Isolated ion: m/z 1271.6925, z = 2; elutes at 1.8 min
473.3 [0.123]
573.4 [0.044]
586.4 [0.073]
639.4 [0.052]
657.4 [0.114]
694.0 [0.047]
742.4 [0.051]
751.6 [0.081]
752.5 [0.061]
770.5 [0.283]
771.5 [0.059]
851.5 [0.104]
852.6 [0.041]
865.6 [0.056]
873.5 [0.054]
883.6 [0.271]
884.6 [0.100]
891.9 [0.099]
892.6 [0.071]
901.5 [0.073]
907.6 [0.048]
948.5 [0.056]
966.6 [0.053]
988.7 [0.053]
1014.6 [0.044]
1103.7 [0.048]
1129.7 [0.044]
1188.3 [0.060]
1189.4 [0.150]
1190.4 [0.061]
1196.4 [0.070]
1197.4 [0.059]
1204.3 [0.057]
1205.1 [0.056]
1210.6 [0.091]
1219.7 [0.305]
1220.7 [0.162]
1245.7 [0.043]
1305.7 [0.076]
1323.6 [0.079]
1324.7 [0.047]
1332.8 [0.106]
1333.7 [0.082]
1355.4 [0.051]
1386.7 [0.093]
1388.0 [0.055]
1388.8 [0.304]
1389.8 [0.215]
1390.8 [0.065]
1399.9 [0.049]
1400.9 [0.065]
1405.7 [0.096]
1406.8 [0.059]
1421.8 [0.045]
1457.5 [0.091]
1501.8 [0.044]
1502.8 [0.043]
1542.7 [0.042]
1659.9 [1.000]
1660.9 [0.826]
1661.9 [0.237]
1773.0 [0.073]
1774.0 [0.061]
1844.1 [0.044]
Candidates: {"LPLFDLAIPTELPGVDTHILDPR": "90%"}
Chemical formula: C118H188N28O34 | Precursor mass error: -5.4 ppm | Residues whose order the peaks leave open: L1-D5, P9-E11, P13-V15, T17-R23
Assigned peaks: 586.4: b5 | 742.4: a7 | 770.5: b7 | 771.5: b7 isotope | 851.5: y7 | 852.6: y7 isotope | 865.6: b8-H2O | 883.6: b8 | 884.6: b8 isotope | 948.5: y8-H2O | 966.6: y8 | 1210.6: b11 | 1219.7: y11 | 1220.7: y11 isotope | 1305.7: b12-H2O | 1323.6: b12 | 1324.7: b12 isotope | 1332.8: y12 | 1333.7: y12 isotope | 1659.9: y15 | 1660.9: y15 isotope | 1773.0: y16 | 1774.0: y16 isotope | 1844.1: y17

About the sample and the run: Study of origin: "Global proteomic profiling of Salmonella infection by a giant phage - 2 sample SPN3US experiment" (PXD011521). Proteins were digested with trypsin. Instrument | LTQ Orbitrap Velos. Fragment m/z values are accurate only to about 0.5.